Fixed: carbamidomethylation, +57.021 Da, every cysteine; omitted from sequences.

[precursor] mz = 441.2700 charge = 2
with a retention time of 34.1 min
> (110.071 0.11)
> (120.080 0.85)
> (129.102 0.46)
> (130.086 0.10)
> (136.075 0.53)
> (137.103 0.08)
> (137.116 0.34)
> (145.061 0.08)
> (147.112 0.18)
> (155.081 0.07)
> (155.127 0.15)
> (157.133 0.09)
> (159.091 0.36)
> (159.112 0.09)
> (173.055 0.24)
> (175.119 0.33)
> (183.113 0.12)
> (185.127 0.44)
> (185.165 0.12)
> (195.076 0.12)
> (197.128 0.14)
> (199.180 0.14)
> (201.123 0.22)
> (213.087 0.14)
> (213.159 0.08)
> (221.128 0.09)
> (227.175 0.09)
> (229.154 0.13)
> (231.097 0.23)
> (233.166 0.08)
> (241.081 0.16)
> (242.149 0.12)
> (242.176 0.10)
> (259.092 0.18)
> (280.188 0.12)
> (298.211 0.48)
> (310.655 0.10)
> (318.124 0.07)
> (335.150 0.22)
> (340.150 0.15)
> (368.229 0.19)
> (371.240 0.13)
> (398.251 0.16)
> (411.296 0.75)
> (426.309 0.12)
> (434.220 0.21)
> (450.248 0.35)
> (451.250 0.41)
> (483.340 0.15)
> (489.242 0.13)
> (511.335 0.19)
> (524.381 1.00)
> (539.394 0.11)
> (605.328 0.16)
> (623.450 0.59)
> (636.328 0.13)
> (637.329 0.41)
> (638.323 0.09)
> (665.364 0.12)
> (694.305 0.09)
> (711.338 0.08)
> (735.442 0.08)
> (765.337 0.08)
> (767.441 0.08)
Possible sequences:
1. EEVLILR[Label:13C(6)15N(4)] - almost certain
Mods: a heavy SILAC label on R7; Calculated monoisotopic mass: 880.5257 Da; Cleavages seen: 5 of 6; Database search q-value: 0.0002; Order not fixed by the main ion series: none
What each peak is: 185.13 y1, 231.10 a2, 241.08 b2-H2O, 259.09 b2, 298.21 y2, 340.15 b3-H2O, 411.30 y3, 524.38 y4, 623.45 y5

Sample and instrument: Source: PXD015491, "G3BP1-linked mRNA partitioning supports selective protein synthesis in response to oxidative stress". Organism of origin: Homo sapiens. The study asks how the stress granule nucleator G3BP1 partitions mRNAs and proteins under arsenite-induced oxidative stress in prostate cancer PC-3 cells. For proteomics, APEX proximity labelling compared heavy SILAC cells expressing APEX-G3BP1 with light SILAC cells expressing empty APEX vector, with or without arsenite. Biotinylated proteins were pulled down with streptavidin and the light and heavy samples were mixed per run. Recorded for this sample: strain: PC-3; material: cells; extract: streptavidin pull-down of APEX-biotinylated proteins; silac mix: light empty-vector APEX control and heavy APEX-G3BP1. Proteolysis: trypsin. The measurements used Orbitrap Fusion Lumos as the mass spectrometer and HCD for fragmentation.